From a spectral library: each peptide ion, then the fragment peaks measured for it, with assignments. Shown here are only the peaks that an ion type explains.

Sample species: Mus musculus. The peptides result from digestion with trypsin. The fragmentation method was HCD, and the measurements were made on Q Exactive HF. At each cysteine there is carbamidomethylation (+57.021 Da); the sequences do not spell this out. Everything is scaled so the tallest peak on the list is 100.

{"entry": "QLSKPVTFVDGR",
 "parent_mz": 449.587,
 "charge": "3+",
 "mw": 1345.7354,
 "mass_to_charge": [232.14, 120.08, 446.24, 347.17, 175.12, 197.13, 593.30, 694.35, 169.13, 158.09, 890.47, 224.14, 216.13, 221.13, 215.11, 214.16, 311.17, 439.27, 242.15, 298.18, 225.12, 249.12, 198.12, 330.14, 793.42, 112.09, 268.66],
 "relInt": [100, 53, 34, 32, 31, 30, 30, 29, 24, 18, 16, 16, 15, 13, 11, 9, 8, 8, 7, 6, 6, 6, 5, 5, 5, 5, 5],
 "ann": ["y2+", "imm F", "y4+", "y3+", "y1+", "internal PV", "y5+", "y6+", "internal PV-CO", "y1-NH3+", "y8+", "b2-H2O+", "internal SK", "internal TF-CO", "y2-NH3+", "a2+", "b3-H2O+", "b4-H2O+", "b2+", "internal PVT", "b2-NH3+", "internal TF", "internal SK-H2O", "y3-NH3+", "y7+", "imm R-NH3", "b5-H2O++"]}
Confidence: 99%